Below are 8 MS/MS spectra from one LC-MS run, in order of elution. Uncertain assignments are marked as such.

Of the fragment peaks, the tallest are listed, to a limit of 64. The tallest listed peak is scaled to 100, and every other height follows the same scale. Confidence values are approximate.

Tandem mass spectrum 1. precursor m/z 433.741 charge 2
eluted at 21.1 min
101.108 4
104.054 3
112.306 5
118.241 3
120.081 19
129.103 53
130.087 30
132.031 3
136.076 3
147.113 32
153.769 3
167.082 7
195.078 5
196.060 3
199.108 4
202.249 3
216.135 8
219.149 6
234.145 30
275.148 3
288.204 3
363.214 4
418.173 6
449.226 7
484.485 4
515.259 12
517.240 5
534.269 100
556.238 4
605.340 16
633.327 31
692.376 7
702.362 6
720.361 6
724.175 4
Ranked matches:
1) RYDVVSK - 80%
2) none of these - 20%
Fragment matches:
101.108 4 <K immonium>
104.054 3 <unknown>
112.306 5 <unknown>
118.241 3 <unknown>
120.081 19 <unknown>
129.103 53 <y1-H2O>
130.087 30 <y1-NH3>
132.031 3 <unknown>
136.076 3 <Y immonium>
147.113 32 <y1>
153.769 3 <unknown>
167.082 7 <unknown>
195.078 5 <unknown>
196.060 3 <unknown>
199.108 4 <unknown>
202.249 3 <unknown>
216.135 8 <y2-H2O>
219.149 6 <unknown>
234.145 30 <y2>
275.148 3 <unknown>
288.204 3 <unknown>
363.214 4 <unknown>
418.173 6 <b3-NH3>
449.226 7 <unknown>
484.485 4 <unknown>
515.259 12 <unknown>
517.240 5 <b4-NH3>
534.269 100 <b4>
556.238 4 <unknown>
605.340 16 <a5>
633.327 31 <b5>
692.376 7 <a6>
702.362 6 <b6-H2O>
720.361 6 <b6>
724.175 4 <unknown>

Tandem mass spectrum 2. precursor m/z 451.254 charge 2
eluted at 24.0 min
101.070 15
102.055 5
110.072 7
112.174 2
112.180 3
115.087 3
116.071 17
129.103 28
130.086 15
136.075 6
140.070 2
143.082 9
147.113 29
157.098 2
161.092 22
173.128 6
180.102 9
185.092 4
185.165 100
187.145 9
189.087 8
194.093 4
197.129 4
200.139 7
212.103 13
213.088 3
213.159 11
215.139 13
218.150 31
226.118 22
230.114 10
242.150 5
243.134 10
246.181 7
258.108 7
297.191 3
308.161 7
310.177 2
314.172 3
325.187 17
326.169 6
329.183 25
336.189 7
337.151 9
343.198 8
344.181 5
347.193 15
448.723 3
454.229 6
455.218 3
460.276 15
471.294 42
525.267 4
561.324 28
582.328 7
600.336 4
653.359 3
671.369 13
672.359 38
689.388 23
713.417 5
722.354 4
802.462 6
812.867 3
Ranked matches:
1) TSLEPQVK - 98%
Mods: none
Calculated mass: 900.4916 Da
Matched intensity: 24%
Protein match: Iron compound ABC transporter periplasmic iron compound-binding protein (TPE_1650, S5ZNI2)
Fragment matches:
101.070 15 <Q immonium>
102.055 5 <E immonium>
110.072 7 <unknown>
112.174 2 <unknown>
112.180 3 <unknown>
115.087 3 <unknown>
116.071 17 <unknown>
129.103 28 <y1-H2O>
130.086 15 <y1-NH3>
136.075 6 <unknown>
140.070 2 <unknown>
143.082 9 <unknown>
147.113 29 <y1>
157.098 2 <unknown>
161.092 22 <a2>
173.128 6 <unknown>
180.102 9 <unknown>
185.092 4 <unknown>
185.165 100 <unknown>
187.145 9 <unknown>
189.087 8 <b2>
194.093 4 <unknown>
197.129 4 <unknown>
200.139 7 <unknown>
212.103 13 <unknown>
213.088 3 <unknown>
213.159 11 <unknown>
215.139 13 <unknown>
218.150 31 <unknown>
226.118 22 <unknown>
230.114 10 <unknown>
242.150 5 <unknown>
243.134 10 <unknown>
246.181 7 <y2>
258.108 7 <unknown>
297.191 3 <unknown>
308.161 7 <unknown>
310.177 2 <unknown>
314.172 3 <unknown>
325.187 17 <unknown>
326.169 6 <unknown>
329.183 25 <unknown>
336.189 7 <unknown>
337.151 9 <unknown>
343.198 8 <unknown>
344.181 5 <unknown>
347.193 15 <unknown>
448.723 3 <unknown>
454.229 6 <unknown>
455.218 3 <unknown>
460.276 15 <unknown>
471.294 42 <y4>
525.267 4 <unknown>
561.324 28 <unknown>
582.328 7 <y5-H2O>
600.336 4 <y5>
653.359 3 <unknown>
671.369 13 <unknown>
672.359 38 <unknown>
689.388 23 <unknown>
713.417 5 <y6>
722.354 4 <unknown>
802.462 6 <unknown>
812.867 3 <unknown>
Probably co-isolated: VIQTIEAK (2+), giving b2 213.16, y2 218.15, y3 347.19, y4 460.28, y5 561.32, y6 689.39

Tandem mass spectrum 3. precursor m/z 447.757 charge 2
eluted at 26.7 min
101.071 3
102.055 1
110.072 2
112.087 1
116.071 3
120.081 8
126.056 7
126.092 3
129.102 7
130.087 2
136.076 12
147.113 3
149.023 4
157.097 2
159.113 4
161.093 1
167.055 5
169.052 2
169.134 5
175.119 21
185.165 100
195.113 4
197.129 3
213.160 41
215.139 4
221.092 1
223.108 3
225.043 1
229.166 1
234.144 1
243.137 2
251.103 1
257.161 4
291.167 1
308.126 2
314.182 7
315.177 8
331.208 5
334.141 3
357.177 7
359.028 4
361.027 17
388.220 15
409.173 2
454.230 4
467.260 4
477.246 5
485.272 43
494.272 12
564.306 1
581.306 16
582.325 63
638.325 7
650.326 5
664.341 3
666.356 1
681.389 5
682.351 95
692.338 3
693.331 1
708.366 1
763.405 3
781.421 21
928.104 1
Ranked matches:
1) IVTSYGVR - 99%
Mods: none
Calculated mass: 893.4971 Da
Matched intensity: 58%
Protein match: Uncharacterized protein (TPE_0169, S5ZRL3)
Fragment matches:
101.071 3 <unknown>
102.055 1 <unknown>
110.072 2 <unknown>
112.087 1 <R-NH3 immonium>
116.071 3 <unknown>
120.081 8 <unknown>
126.056 7 <unknown>
126.092 3 <unknown>
129.102 7 <internal GV-CO>
130.087 2 <unknown>
136.076 12 <Y immonium>
147.113 3 <unknown>
149.023 4 <unknown>
157.097 2 <internal GV>
159.113 4 <unknown>
161.093 1 <unknown>
167.055 5 <unknown>
169.052 2 <unknown>
169.134 5 <unknown>
175.119 21 <y1>
185.165 100 <a2>
195.113 4 <unknown>
197.129 3 <unknown>
213.160 41 <b2>
215.139 4 <unknown>
221.092 1 <internal YG>
223.108 3 <internal SY-CO>
225.043 1 <unknown>
229.166 1 <unknown>
234.144 1 <unknown>
243.137 2 <unknown>
251.103 1 <internal SY>
257.161 4 <y2-NH3>
291.167 1 <unknown>
308.126 2 <internal SYG>
314.182 7 <y3-NH3>
315.177 8 <unknown>
331.208 5 <y3>
334.141 3 <unknown>
357.177 7 <unknown>
359.028 4 <unknown>
361.027 17 <unknown>
388.220 15 <unknown>
409.173 2 <internal TSYG>
454.230 4 <unknown>
467.260 4 <unknown>
477.246 5 <y4-NH3>
485.272 43 <unknown>
494.272 12 <y4>
564.306 1 <b5>
581.306 16 <y5>
582.325 63 <unknown>
638.325 7 <unknown>
650.326 5 <unknown>
664.341 3 <y6-H2O>
666.356 1 <unknown>
681.389 5 <unknown>
682.351 95 <y6>
692.338 3 <unknown>
693.331 1 <unknown>
708.366 1 <unknown>
763.405 3 <y7-H2O>
781.421 21 <y7>
928.104 1 <unknown>
Probably co-isolated: VIVPPPGSK (2+), giving y1 147.11, y2 234.14, y3 291.17, y4 388.22, y5 485.27, y6 582.33, y7 681.39

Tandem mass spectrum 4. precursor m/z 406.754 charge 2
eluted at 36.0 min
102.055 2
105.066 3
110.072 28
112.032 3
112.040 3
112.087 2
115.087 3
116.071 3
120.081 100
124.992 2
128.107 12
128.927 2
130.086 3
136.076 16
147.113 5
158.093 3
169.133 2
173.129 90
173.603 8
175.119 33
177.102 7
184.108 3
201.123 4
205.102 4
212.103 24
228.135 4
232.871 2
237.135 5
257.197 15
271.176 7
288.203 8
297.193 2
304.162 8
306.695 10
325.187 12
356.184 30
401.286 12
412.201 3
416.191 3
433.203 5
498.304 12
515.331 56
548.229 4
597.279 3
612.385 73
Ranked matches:
1) SIPNIIR - 99%
Mods: none
Calculated mass: 811.4916 Da
Matched intensity: 55%
Protein match: Pallilysin beta barrel domain-containing protein (TPE_0045, S5ZX21)
Fragment matches:
102.055 2 <unknown>
105.066 3 <unknown>
110.072 28 <unknown>
112.032 3 <unknown>
112.040 3 <unknown>
112.087 2 <R-NH3 immonium>
115.087 3 <unknown>
116.071 3 <unknown>
120.081 100 <unknown>
124.992 2 <unknown>
128.107 12 <unknown>
128.927 2 <unknown>
130.086 3 <unknown>
136.076 16 <unknown>
147.113 5 <unknown>
158.093 3 <y1-NH3>
169.133 2 <unknown>
173.129 90 <a2>
173.603 8 <unknown>
175.119 33 <y1>
177.102 7 <unknown>
184.108 3 <internal PN-CO>
201.123 4 <b2>
205.102 4 <unknown>
212.103 24 <internal PN>
228.135 4 <internal NI>
232.871 2 <unknown>
237.135 5 <unknown>
257.197 15 <unknown>
271.176 7 <y2-NH3>
288.203 8 <y2>
297.193 2 <unknown>
304.162 8 <unknown>
306.695 10 <y5²⁺>
325.187 12 <internal IPN>
356.184 30 <unknown>
401.286 12 <y3>
412.201 3 <unknown>
416.191 3 <unknown>
433.203 5 <unknown>
498.304 12 <y4-NH3>
515.331 56 <y4>
548.229 4 <unknown>
597.279 3 <unknown>
612.385 73 <y5>

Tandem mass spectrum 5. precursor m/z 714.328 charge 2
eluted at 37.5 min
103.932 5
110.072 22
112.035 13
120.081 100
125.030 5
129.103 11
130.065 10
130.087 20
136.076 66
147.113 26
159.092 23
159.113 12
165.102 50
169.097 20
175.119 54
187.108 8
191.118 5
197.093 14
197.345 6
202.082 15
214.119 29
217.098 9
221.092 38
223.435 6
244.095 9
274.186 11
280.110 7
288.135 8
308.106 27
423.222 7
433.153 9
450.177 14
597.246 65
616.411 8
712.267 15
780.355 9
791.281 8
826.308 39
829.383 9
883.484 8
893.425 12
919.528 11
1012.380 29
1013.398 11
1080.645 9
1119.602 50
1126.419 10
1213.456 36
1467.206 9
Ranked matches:
1) YGANELENNFEK - 90%
Mods: none
Calculated mass: 1426.6365 Da
Matched intensity: 29%
Protein match: ATPase AAA (TPE_0029, S5ZJ35)
Fragment matches:
103.932 5 <unknown>
110.072 22 <unknown>
112.035 13 <unknown>
120.081 100 <F immonium>
125.030 5 <unknown>
129.103 11 <y1-H2O>
130.065 10 <unknown>
130.087 20 <y1-NH3>
136.076 66 <Y immonium>
147.113 26 <y1>
159.092 23 <unknown>
159.113 12 <unknown>
165.102 50 <unknown>
169.097 20 <unknown>
175.119 54 <unknown>
187.108 8 <unknown>
191.118 5 <unknown>
197.093 14 <unknown>
197.345 6 <unknown>
202.082 15 <unknown>
214.119 29 <unknown>
217.098 9 <unknown>
221.092 38 <b2>
223.435 6 <unknown>
244.095 9 <unknown>
274.186 11 <unknown>
280.110 7 <unknown>
288.135 8 <unknown>
308.106 27 <unknown>
423.222 7 <y3>
433.153 9 <unknown>
450.177 14 <unknown>
597.246 65 <unknown>
616.411 8 <unknown>
712.267 15 <unknown>
780.355 9 <y6>
791.281 8 <unknown>
826.308 39 <unknown>
829.383 9 <unknown>
883.484 8 <unknown>
893.425 12 <y7>
919.528 11 <unknown>
1012.380 29 <unknown>
1013.398 11 <unknown>
1080.645 9 <unknown>
1119.602 50 <unknown>
1126.419 10 <unknown>
1213.456 36 <unknown>
1467.206 9 <unknown>
Probably co-isolated: VNSNWNDFC[Carbamidomethyl]DR (2+), giving y1 175.12, b2 214.12, y3 450.18, y4 597.25, y5 712.27, y6 826.31

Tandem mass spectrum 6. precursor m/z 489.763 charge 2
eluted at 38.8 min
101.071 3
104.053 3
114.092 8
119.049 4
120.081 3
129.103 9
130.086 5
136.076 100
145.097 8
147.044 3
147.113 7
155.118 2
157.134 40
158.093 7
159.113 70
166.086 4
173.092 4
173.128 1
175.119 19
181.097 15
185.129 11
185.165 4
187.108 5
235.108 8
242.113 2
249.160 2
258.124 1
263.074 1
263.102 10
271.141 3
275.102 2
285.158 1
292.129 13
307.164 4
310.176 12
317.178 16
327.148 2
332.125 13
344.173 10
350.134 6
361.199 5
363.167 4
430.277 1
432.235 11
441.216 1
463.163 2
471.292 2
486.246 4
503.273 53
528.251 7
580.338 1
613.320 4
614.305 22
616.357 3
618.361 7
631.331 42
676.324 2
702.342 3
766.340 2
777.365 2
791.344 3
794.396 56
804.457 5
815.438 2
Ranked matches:
1) ALYQAAWR - 99%
Mods: none
Calculated mass: 977.5083 Da
Matched intensity: 59%
Fragment matches:
101.071 3 <Q immonium>
104.053 3 <unknown>
114.092 8 <unknown>
119.049 4 <unknown>
120.081 3 <unknown>
129.103 9 <unknown>
130.086 5 <unknown>
136.076 100 <Y immonium>
145.097 8 <unknown>
147.044 3 <unknown>
147.113 7 <unknown>
155.118 2 <unknown>
157.134 40 <a2>
158.093 7 <y1-NH3>
159.113 70 <unknown>
166.086 4 <unknown>
173.092 4 <unknown>
173.128 1 <unknown>
175.119 19 <y1>
181.097 15 <unknown>
185.129 11 <b2>
185.165 4 <unknown>
187.108 5 <unknown>
235.108 8 <unknown>
242.113 2 <unknown>
249.160 2 <unknown>
258.124 1 <internal AW>
263.074 1 <unknown>
263.102 10 <unknown>
271.141 3 <internal QAA>
275.102 2 <unknown>
285.158 1 <unknown>
292.129 13 <internal YQ>
307.164 4 <unknown>
310.176 12 <unknown>
317.178 16 <unknown>
327.148 2 <unknown>
332.125 13 <unknown>
344.173 10 <y2-NH3>
350.134 6 <unknown>
361.199 5 <y2>
363.167 4 <internal YQA>
430.277 1 <unknown>
432.235 11 <y3>
441.216 1 <unknown>
463.163 2 <unknown>
471.292 2 <unknown>
486.246 4 <y4-NH3>
503.273 53 <y4>
528.251 7 <unknown>
580.338 1 <unknown>
613.320 4 <unknown>
614.305 22 <y5-NH3>
616.357 3 <unknown>
618.361 7 <unknown>
631.331 42 <y5>
676.324 2 <unknown>
702.342 3 <unknown>
766.340 2 <unknown>
777.365 2 <y6-NH3>
791.344 3 <unknown>
794.396 56 <y6>
804.457 5 <unknown>
815.438 2 <unknown>

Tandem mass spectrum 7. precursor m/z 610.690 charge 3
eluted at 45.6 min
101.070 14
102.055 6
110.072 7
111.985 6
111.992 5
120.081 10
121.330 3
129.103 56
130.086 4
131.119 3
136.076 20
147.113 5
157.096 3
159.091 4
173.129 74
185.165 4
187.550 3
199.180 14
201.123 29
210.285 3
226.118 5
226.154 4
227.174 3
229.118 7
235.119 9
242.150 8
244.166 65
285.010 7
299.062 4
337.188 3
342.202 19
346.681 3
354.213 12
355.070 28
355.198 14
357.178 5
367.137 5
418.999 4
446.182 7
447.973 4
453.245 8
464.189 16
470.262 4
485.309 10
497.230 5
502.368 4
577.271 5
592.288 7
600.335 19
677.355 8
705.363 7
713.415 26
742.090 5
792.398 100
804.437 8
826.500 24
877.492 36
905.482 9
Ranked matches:
1) TVKPHGGDIVLLDIQPK - 99%
Mods: none
Calculated mass: 1829.0411 Da
Matched intensity: 78%
Protein match: Anti-sigma factor antagonist (TPE_0815, S6A375)
Fragment matches:
101.070 14 <Q immonium>
102.055 6 <unknown>
110.072 7 <H immonium>
111.985 6 <unknown>
111.992 5 <unknown>
120.081 10 <unknown>
121.330 3 <unknown>
129.103 56 <y1-H2O>
130.086 4 <y1-NH3>
131.119 3 <unknown>
136.076 20 <unknown>
147.113 5 <y1>
157.096 3 <unknown>
159.091 4 <unknown>
173.129 74 <a2>
185.165 4 <unknown>
187.550 3 <unknown>
199.180 14 <internal LL-CO>
201.123 29 <b2>
210.285 3 <unknown>
226.118 5 <internal QP>
226.154 4 <y2-H2O>
227.174 3 <internal LL>
229.118 7 <internal DI>
235.119 9 <internal PH>
242.150 8 <internal IQ>
244.166 65 <y2>
285.010 7 <unknown>
299.062 4 <unknown>
337.188 3 <unknown>
342.202 19 <internal LLD>
346.681 3 <unknown>
354.213 12 <y3-H2O>
355.070 28 <unknown>
355.198 14 <y3-NH3>
357.178 5 <internal DIQ>
367.137 5 <internal HGGD>
418.999 4 <unknown>
446.182 7 <unknown>
447.973 4 <unknown>
453.245 8 <b9²⁺>
464.189 16 <internal PHGGD>
470.262 4 <internal LDIQ>
485.309 10 <y4>
497.230 5 <unknown>
502.368 4 <unknown>
577.271 5 <internal PHGGDI>
592.288 7 <unknown>
600.335 19 <y5>
677.355 8 <unknown>
705.363 7 <unknown>
713.415 26 <y6>
742.090 5 <unknown>
792.398 100 <b8>
804.437 8 <unknown>
826.500 24 <y7>
877.492 36 <a9>
905.482 9 <b9>

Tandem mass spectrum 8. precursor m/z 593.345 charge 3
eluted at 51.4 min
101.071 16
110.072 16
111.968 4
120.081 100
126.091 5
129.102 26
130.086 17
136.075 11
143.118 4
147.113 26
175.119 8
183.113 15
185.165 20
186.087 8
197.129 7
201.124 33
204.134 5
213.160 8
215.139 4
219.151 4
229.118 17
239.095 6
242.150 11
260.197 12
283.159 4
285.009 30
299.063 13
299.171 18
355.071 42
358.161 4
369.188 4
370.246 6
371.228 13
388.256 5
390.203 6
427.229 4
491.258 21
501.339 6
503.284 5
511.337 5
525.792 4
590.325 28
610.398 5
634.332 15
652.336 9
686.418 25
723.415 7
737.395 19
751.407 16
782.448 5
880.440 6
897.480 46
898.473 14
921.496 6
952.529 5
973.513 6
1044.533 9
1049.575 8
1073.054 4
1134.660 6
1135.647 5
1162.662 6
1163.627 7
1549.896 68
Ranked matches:
1) IDPDRPVSVLGQIQIK - 90%
Mods: none
Calculated mass: 1777.0098 Da
Matched intensity: 36%
Protein match: Uncharacterized protein (TPE_1129, S5ZTZ7)
Fragment matches:
101.071 16 <Q immonium>
110.072 16 <unknown>
111.968 4 <unknown>
120.081 100 <unknown>
126.091 5 <unknown>
129.102 26 <y1-H2O>
130.086 17 <y1-NH3>
136.075 11 <unknown>
143.118 4 <unknown>
147.113 26 <y1>
175.119 8 <unknown>
183.113 15 <unknown>
185.165 20 <unknown>
186.087 8 <unknown>
197.129 7 <unknown>
201.124 33 <a2>
204.134 5 <unknown>
213.160 8 <unknown>
215.139 4 <unknown>
219.151 4 <unknown>
229.118 17 <b2>
239.095 6 <unknown>
242.150 11 <unknown>
260.197 12 <y2>
283.159 4 <unknown>
285.009 30 <unknown>
299.063 13 <unknown>
299.171 18 <internal LGQ>
355.071 42 <unknown>
358.161 4 <unknown>
369.188 4 <internal PDR>
370.246 6 <y3-H2O>
371.228 13 <y3-NH3>
388.256 5 <y3>
390.203 6 <unknown>
427.229 4 <internal GQIQ>
491.258 21 <unknown>
501.339 6 <y4>
503.284 5 <unknown>
511.337 5 <unknown>
525.792 4 <unknown>
590.325 28 <unknown>
610.398 5 <unknown>
634.332 15 <unknown>
652.336 9 <internal PDRPVS>
686.418 25 <y6>
723.415 7 <unknown>
737.395 19 <unknown>
751.407 16 <b14-NH3²⁺>
782.448 5 <unknown>
880.440 6 <unknown>
897.480 46 <unknown>
898.473 14 <unknown>
921.496 6 <unknown>
952.529 5 <unknown>
973.513 6 <unknown>
1044.533 9 <unknown>
1049.575 8 <unknown>
1073.054 4 <unknown>
1134.660 6 <unknown>
1135.647 5 <unknown>
1162.662 6 <unknown>
1163.627 7 <unknown>
1549.896 68 <y14>

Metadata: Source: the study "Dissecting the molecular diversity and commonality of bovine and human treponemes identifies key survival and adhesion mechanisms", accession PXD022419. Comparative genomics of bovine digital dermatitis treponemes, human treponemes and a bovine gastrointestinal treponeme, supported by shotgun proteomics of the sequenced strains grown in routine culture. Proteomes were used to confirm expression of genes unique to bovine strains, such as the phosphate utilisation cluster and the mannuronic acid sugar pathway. The sample: organism: Treponema pedis; material: cell pellet. For digestion, trypsin was used. Data were collected on Q Exactive.